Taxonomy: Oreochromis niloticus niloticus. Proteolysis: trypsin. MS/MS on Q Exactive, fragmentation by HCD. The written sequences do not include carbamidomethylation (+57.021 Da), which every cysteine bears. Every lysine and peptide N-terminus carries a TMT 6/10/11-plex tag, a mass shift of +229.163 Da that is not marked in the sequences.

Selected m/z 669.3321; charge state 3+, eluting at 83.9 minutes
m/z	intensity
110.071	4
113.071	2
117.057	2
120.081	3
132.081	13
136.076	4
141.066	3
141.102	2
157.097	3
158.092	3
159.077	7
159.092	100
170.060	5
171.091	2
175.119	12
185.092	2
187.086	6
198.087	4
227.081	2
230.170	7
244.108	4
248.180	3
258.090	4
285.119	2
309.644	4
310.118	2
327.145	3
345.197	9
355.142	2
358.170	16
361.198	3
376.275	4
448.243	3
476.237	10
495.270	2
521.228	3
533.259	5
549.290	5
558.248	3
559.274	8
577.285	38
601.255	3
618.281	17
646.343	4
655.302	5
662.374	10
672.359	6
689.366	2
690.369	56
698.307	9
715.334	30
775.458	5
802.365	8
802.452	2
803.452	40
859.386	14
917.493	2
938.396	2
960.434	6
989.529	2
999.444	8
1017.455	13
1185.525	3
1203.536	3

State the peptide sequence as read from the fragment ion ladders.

For the precursor at m/z 669.3321 in charge state 3+, the neutral mass is 2004.974 Da.

For the y series, read from the C-terminus and start from water plus a proton (19.018):
y1 175.119: +156.101 = R
y2 361.198: +186.079 = W
y3 521.228: +160.030 = C(+57.02)
y4 618.281: +97.053 = P
y5 715.334: +97.053 = P
y6 802.365: +87.031 = S
y7 859.386: +57.021 = G
y8 960.434: +101.048 = T
y9 1017.455: +57.021 = G
y10 1203.536: +186.081 = W
From: last y ion; to: whole peptide (MH+); difference: 802.45 = unidentified residues

b-ion ladder, read starting at the N-terminus, from a single proton (1.007):
b1 345.197: +344.190 = D with the terminal +229.16
b2 476.237: +131.040 = M
b3 577.285: +101.048 = T
b4 690.369: +113.084 = L/I
b5 803.452: +113.083 = L/I
b6 989.529: +186.077 = W

The peptide DMTLLWGTGSPPCWR is the match, with a theoretical mass of 2004.975 Da. These steps cannot tell L from I.

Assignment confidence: secure, 99%
Fragment matches: 175.119 -> y1 | 361.198 -> y2 | 521.228 -> y3 | 618.281 -> y4 | 309.644 -> y4 2+ | 715.334 -> y5 | 358.170 -> y5 2+ | 802.365 -> y6 | 859.386 -> y7 | 960.434 -> y8 | 1017.455 -> y9 | 1203.536 -> y10 | 345.197 -> b1 | 476.237 -> b2 | 577.285 -> b3 | 690.369 -> b4 | 803.452 -> b5 | 989.529 -> b6 | 158.092 -> y1-NH3 | 601.255 -> y4-NH3 | 698.307 -> y5-NH3 | 999.444 -> y9-H2O | 1185.525 -> y10-H2O | 559.274 -> b3-H2O | 672.359 -> b4-H2O | 448.243 -> a2 | 549.290 -> a3 | 662.374 -> a4 | 775.458 -> a5 | 141.066 -> internal GT-H2O | 157.097 -> internal SP-CO | 159.077 -> internal GT | 185.092 -> internal SP | 244.108 -> internal WG | 258.090 -> internal PC | 355.142 -> internal PPC | 159.092 -> imm W | 230.170 -> cleaved tag